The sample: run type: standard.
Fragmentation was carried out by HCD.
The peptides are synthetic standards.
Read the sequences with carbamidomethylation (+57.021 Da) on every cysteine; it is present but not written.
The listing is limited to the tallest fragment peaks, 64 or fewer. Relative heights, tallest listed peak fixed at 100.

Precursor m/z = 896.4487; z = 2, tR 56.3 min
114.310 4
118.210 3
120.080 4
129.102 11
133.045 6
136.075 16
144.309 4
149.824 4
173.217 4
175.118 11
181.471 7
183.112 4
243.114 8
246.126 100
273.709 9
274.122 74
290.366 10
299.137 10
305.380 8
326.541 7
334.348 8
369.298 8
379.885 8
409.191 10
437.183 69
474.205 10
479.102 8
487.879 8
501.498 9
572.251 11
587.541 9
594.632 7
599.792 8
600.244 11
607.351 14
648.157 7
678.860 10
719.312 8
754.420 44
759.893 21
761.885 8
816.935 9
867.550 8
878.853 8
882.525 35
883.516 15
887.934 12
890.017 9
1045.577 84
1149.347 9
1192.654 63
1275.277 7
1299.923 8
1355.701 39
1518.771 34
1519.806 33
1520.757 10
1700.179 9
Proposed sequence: CLYYFYKFTALFR (confidence 0.99)
Modified residues: only the fixed ones; Molecular formula: C90H122N18O19S; Bonds covered: 8 of 12; Neutral mass: 1790.883 Da
Identified fragments: {"immonium F": 120.080, "a1+": 133.045, "immonium Y": 136.075, "y1+": 175.118, "a2+": 246.126, "b2+": 274.122, "a3+": 409.191, "b3+": 437.183, "a4+": 572.251, "b4+": 600.244, "y5+": 607.351, "y6+": 754.420, "y11++": 759.893, "y7+": 882.525, "p-NH3++": 887.934, "y8+": 1045.577, "y9+": 1192.654, "y10+": 1355.701, "y11+": 1518.771}